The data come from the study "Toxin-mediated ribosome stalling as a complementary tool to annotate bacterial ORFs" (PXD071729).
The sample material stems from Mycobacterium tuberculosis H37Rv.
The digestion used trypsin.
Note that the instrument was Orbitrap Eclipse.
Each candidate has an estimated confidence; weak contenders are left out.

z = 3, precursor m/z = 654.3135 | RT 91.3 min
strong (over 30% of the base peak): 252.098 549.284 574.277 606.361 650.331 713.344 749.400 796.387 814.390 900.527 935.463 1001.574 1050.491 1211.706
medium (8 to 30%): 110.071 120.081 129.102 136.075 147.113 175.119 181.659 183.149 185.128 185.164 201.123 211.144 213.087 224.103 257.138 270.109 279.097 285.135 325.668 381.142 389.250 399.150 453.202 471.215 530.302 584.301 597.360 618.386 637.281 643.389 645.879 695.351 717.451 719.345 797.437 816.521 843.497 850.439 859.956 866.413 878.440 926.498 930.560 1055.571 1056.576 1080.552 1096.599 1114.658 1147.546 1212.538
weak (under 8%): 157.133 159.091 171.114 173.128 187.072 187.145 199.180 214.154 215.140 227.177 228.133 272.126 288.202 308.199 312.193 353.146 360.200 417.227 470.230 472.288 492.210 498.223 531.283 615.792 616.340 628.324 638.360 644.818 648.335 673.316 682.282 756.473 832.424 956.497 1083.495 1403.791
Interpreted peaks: 175.119 = y1 +R; 288.202 = y2 +L; 389.250 = y3 +T; 549.284 = y4 +C[Carbamidomethyl]; 650.331 = y5 +T; 325.668 = y5 2+; 749.400 = y6 +V; 878.440 = y7 +E; 935.463 = y8 +G; 1050.491 = y9 +D; 1147.546 = y10 +P; 574.277 = y10 2+; 285.135 = b2 +HF; 471.215 = b3 +W; 584.301 = b4 +L; 713.344 = b5 +E; 814.390 = b6 +T; 1083.495 = b9 +PDG; 1212.538 = b10 +E; 615.792 = y11-H2O 2+; 453.202 = b3-H2O; 796.387 = b6-H2O; 257.138 = a2; 173.128 = internal-VT-CO; 187.072 = internal-GE; 187.145 = internal-TL-CO; 201.123 = internal-VT; 213.087 = internal-PD; 215.140 = internal-TL; 270.109 = internal-PDG; 399.150 = internal-PDGE; 498.223 = internal-PDGEV; 110.071 = immonium H; 120.081 = immonium F; 159.091 = immonium W
Possible peptides:
1) HFWLETPDGEVTC[Carbamidomethyl]TLR: 0.99
Modified residues: carbamidomethylation on C13; Formula: C87H129N23O27S; Monoisotopic mass: 1959.9149 Da; Cleavages seen: 14 of 15; From protein: UPF0039 protein Rv2851c (Rv2851c, P9WFQ5); Position in protein: 51-66; Residues whose order the peaks leave open: H1-F2